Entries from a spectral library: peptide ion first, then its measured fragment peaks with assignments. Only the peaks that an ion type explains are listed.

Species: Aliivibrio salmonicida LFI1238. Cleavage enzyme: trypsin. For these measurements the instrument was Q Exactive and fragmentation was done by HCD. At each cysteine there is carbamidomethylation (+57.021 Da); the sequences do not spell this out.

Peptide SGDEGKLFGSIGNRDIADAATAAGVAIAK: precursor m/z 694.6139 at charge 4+
  218.15 / 340 y(2)
  228.13 / 290 internal-AGV
  260.09 / 172 b(3)
  299.17 / 307 internal-AAGV
  331.23 / 202 y(3)
  402.27 / 266 y(4)
  558.36 / 934 y(6)
  629.40 / 999 y(7)
  687.33 / 188 b(7)
  690.36 / 133 precursor-NH3^4
  700.43 / 494 y(8)
  767.37 / 154 b(15)^2
  801.48 / 359 y(9)
  823.91 / 138 b(16)^2
  824.41 / 152 b(16)^2 13C
  916.94 / 856 b(18)^2
  952.46 / 330 b(19)^2
  978.45 / 141 b(10)
  987.98 / 183 b(20)^2
  1029.50 / 160 b(21)-H2O^2
Probability correct: 99%

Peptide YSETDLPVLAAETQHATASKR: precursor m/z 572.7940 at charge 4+
  169.13 / 372 internal-PV-CO
  175.12 / 430 y(1)
  185.13 / 169 internal-LA
  197.13 / 280 internal-PV
  201.09 / 161 internal-AE
  217.08 / 210 internal-SE
  223.11 / 155 a(2)
  251.10 / 124 b(2)
  385.72 / 232 y(7)^2
  461.28 / 152 y(4)
  500.27 / 267 y(9)^2
  555.79 / 197 y(10)-H2O^2
  562.33 / 335 y(5)
  564.79 / 264 y(10)^2
  596.22 / 199 b(5)
  600.31 / 699 y(11)^2
  633.37 / 585 y(6)
  635.83 / 999 y(12)^2
  691.29 / 250 b(6)-H2O
  692.37 / 810 y(13)^2
  709.30 / 336 b(6)
  741.90 / 169 y(14)^2
  770.43 / 592 y(7)
  790.43 / 205 y(15)^2
  806.36 / 125 b(7)
  898.48 / 185 y(8)
  905.42 / 211 b(8)
  999.53 / 198 y(9)
Probability correct: 99%

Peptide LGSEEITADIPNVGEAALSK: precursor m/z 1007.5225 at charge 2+
  199.07 / 106 internal-SE-H2O
  212.10 / 147 internal-PN
  215.14 / 85 internal-IT
  217.08 / 127 internal-SE
  234.14 / 165 y(2)
  240.13 / 86 b(3)-H2O
  258.14 / 95 b(3)
  259.09 / 167 internal-EE
  288.12 / 81 internal-TAD
  311.17 / 153 internal-PNV
  328.11 / 83 internal-SEE-H2O
  346.12 / 152 internal-SEE
  347.23 / 86 y(3)
  369.18 / 159 b(4)-H2O
  403.15 / 177 internal-GSEE
  418.27 / 112 y(4)
  488.23 / 104 a(5)
  489.30 / 173 y(5)
  497.24 / 114 internal-PNVGE
  498.22 / 218 b(5)-H2O
  516.23 / 249 b(5)
  568.27 / 82 internal-PNVGEA
  601.32 / 94 y(6)-NH3
  611.31 / 101 b(6)-H2O
  629.31 / 94 b(6)
  675.37 / 251 y(7)
  916.42 / 140 b(9)
  985.53 / 999 y(10)
  1098.62 / 209 y(11)
  1213.64 / 208 y(12)
  1284.68 / 182 y(13)
  1385.73 / 307 y(14)
Probability correct: 99%

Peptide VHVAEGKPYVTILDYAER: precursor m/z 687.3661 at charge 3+
  143.12 / 112 internal-VA-CO
  171.11 / 90 internal-VA
  173.13 / 65 internal-VT-CO
  175.12 / 181 y(1)
  186.12 / 311 internal-GK
  187.14 / 91 internal-TI-CO
  201.12 / 58 internal-VT
  209.14 / 261 a(2)
  215.14 / 85 internal-TI
  235.11 / 153 internal-YA
  237.13 / 999 b(2)
  261.12 / 215 y(4)-NH3^2
  297.16 / 55 b(6)^2
  300.16 / 64 internal-VAE
  336.20 / 339 b(3)
  357.18 / 59 internal-VAEG
  360.19 / 89 internal-PYV
  536.28 / 57 b(5)
  538.26 / 307 y(4)
  653.29 / 176 y(5)
  721.40 / 56 b(7)
  766.37 / 267 y(6)
  879.46 / 128 y(7)
  912.48 / 80 y(16)^2
  980.51 / 350 y(8)
  1079.57 / 112 y(9)
  1242.64 / 89 y(10)
  1339.69 / 477 y(11)
Probability correct: 99%